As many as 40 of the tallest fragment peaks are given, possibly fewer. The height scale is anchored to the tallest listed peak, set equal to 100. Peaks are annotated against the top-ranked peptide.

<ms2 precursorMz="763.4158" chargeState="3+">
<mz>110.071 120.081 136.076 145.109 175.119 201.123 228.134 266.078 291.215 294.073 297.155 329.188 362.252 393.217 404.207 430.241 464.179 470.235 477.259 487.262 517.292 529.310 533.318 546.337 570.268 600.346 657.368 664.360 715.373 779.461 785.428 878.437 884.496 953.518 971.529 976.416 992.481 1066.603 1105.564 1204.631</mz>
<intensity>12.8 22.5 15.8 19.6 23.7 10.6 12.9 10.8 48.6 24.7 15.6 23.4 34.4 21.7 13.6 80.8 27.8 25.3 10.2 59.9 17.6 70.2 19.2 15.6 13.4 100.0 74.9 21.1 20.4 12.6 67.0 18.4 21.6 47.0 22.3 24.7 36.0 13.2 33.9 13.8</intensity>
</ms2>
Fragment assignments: 175.12 is y1 +R, 487.26 is y4 +PTN, 600.35 is y5 +L, 715.37 is y6 +D, 878.44 is y7 +Y, 992.48 is y8 +N, 1105.56 is y9 +I, 1204.63 is y10 +V, 430.24 is b3 +[iTRAQ4plex]-GID, 529.31 is b4 +V, 657.37 is b5 +Q, 785.43 is b6 +Q, 884.50 is b7 +V, 971.53 is b8 +S, 470.24 is y4-17, 953.52 is b8-18, 1066.60 is b9-18, 201.12 is internal-SL, 228.13 is internal-VQ, 136.08 is immonium Y, 145.11 is whole tag
Candidates: {"[iTRAQ4plex]-GIDVQQVSLVINYDLPTNR": 0.99}
Mods: an iTRAQ 4-plex tag on the N-terminus
Calculated mass: 2287.2294 Da
Mass error: -1.7 ppm
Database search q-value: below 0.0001
Neutral mass: 2287.226 Da

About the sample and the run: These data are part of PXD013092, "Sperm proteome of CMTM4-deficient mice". Organism(s): Mus musculus. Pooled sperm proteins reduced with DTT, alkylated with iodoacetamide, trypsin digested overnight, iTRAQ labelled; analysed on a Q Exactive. Sample details: material: sperm; itraq mix: Cmtm4 knockout and wild type. Enzyme used for proteolysis: trypsin. Which instrument? Q Exactive.